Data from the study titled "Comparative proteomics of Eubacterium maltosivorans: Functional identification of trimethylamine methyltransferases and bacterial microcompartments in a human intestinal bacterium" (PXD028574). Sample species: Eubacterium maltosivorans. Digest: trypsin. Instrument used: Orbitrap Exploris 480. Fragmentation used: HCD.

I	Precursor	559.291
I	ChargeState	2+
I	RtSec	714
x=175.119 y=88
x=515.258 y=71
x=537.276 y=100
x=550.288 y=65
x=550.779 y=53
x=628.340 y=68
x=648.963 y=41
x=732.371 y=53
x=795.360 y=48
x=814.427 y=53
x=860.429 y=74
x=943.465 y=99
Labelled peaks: 175.119 = y1, 515.258 = b4, 550.288 = precursor-H2O 2+, 550.779 = precursor-NH3 2+, 628.340 = b5, 732.371 = y5, 814.427 = b6, 860.429 = y6, 943.465 = b7
Sequence: TRQEIWER
Assignment confidence: 99%
Intensity explained: 77%
Cleavages seen: 6 of 7
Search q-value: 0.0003
Protein: Carbon monoxide dehydrogenase (cooS, A0A4P9CC47)
Protein positions: 169-176
Taxon: Eubacterium maltosivorans
Neutral mass: 1116.567 Da
Order not fixed by the main ion series: T1-R2